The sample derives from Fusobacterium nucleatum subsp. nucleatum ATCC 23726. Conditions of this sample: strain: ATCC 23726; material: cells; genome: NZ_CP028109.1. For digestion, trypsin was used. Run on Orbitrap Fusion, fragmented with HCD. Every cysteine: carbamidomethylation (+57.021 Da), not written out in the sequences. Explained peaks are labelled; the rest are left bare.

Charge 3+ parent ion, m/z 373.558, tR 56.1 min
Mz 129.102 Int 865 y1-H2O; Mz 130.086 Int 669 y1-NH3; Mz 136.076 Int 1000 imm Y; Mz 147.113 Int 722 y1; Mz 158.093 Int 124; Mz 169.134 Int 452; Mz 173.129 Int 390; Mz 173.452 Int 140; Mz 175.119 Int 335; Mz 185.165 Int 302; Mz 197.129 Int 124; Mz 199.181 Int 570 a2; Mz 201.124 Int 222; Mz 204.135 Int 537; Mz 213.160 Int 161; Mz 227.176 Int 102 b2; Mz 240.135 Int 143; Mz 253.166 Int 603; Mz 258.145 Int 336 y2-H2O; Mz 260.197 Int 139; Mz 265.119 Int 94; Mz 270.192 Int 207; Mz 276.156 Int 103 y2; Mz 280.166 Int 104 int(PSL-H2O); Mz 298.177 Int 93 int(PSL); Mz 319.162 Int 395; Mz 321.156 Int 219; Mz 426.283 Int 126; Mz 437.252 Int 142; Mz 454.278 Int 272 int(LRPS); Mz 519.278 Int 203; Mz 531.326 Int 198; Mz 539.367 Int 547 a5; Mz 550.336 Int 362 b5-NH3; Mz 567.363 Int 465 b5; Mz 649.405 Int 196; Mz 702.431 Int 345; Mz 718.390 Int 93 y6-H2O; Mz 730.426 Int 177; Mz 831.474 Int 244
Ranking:
- LLRPSLYEK (confidence 0.99)
Molecular formula: C52H87N13O14; Calculated mass: 1117.6495 Da; Explained intensity: 50%; Bonds covered: 4 of 8; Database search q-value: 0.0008; Source protein: Uncharacterized protein (HMPREF0397_1129, D5RD44)